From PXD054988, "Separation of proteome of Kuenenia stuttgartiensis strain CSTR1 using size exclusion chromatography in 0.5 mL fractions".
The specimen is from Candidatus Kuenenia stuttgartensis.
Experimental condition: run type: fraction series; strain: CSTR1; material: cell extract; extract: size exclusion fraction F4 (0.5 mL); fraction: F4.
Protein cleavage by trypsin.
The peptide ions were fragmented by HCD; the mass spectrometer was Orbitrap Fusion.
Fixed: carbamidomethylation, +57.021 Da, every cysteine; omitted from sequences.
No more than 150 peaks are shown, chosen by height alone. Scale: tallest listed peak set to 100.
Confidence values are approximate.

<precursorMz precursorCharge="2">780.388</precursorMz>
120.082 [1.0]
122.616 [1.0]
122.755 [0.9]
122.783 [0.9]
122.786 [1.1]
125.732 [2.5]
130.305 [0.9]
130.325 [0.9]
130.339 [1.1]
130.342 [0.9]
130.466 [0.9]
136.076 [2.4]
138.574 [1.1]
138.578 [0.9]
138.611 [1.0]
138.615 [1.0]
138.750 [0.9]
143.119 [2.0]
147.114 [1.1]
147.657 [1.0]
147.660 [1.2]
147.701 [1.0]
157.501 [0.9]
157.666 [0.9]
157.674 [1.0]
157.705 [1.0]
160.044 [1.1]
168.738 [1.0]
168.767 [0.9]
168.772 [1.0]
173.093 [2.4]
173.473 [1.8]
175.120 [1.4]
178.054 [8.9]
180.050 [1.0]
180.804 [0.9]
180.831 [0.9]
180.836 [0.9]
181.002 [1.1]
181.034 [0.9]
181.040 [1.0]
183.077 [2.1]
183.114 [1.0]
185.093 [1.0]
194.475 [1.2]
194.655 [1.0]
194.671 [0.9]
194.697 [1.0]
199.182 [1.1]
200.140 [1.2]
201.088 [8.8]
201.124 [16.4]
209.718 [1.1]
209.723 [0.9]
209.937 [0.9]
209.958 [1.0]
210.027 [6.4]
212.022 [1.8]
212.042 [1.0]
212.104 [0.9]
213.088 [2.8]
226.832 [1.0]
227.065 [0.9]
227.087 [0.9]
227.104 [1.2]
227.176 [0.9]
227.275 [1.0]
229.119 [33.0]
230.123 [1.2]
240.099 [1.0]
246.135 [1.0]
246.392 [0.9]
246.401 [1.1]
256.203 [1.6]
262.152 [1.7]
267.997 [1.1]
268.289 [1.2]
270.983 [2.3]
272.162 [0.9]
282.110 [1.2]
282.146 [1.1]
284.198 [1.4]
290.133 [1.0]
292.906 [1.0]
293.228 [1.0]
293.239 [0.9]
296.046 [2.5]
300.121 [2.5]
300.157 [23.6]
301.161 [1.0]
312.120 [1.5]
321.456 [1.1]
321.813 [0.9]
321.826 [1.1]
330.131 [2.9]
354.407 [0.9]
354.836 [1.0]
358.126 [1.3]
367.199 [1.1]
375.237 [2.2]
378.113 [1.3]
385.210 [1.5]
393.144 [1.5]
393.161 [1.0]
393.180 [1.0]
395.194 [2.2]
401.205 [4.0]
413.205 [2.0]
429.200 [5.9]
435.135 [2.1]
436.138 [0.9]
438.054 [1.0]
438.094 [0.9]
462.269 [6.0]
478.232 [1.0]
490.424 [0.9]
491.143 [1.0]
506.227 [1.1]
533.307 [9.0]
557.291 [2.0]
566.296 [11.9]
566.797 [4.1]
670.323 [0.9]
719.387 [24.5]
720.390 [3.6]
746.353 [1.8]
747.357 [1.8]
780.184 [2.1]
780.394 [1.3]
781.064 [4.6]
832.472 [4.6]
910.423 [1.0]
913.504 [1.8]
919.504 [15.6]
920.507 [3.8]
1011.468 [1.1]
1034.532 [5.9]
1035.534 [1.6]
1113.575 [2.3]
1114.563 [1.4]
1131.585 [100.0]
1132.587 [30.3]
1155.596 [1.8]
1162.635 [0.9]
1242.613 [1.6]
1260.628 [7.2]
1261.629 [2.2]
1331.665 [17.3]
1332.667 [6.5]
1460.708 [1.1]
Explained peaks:
175.120	y(1) +R
262.152	y(2) +S
375.237	y(3) +L
462.269	y(4) +S
533.307	y(5) +A
719.387	y(6) +W
832.472	y(7) +I
919.504	y(8) +S
1034.532	y(9) +D
1131.585	y(10) +P
566.296	y(10)^2
1260.628	y(11) +E
1331.665	y(12) +A
1460.708	y(13) +E
229.119	b(2) +VE
300.157	b(3) +A
429.200	b(4) +E
1113.575	y(10)-H2O
1114.563	y(10)-NH3
557.291	y(10)-H2O^2
1242.613	y(11)-H2O
282.146	b(3)-H2O
201.124	a(2)
272.162	a(3)
401.205	a(4)
780.394	precursor^2
173.093	int EA-CO
183.077	int EA-H2O
185.093	int PD-CO
201.088	int EA
213.088	int PD
227.104	int EP
282.110	int PDS-H2O
300.121	int PDS
312.120	int EAE-H2O
330.131	int EAE
413.205	int PDSI
670.323	int PDSIWA
230.123	b(2) M+1
301.161	b(3) M+1
566.797	y(10)^2 M+1
720.390	y(6) M+1
920.507	y(8) M+1
1035.534	y(9) M+1
1132.587	y(10) M+1
1261.629	y(11) M+1
1332.667	y(12) M+1
Rank 1: VEAEPDSIWASLSR - firm
PTMs: none; Calculated monoisotopic mass: 1558.7627 Da; Bond coverage: 13 of 13; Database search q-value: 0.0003; Precursor neutral mass: 1558.761 Da; Stretches of unproven order: none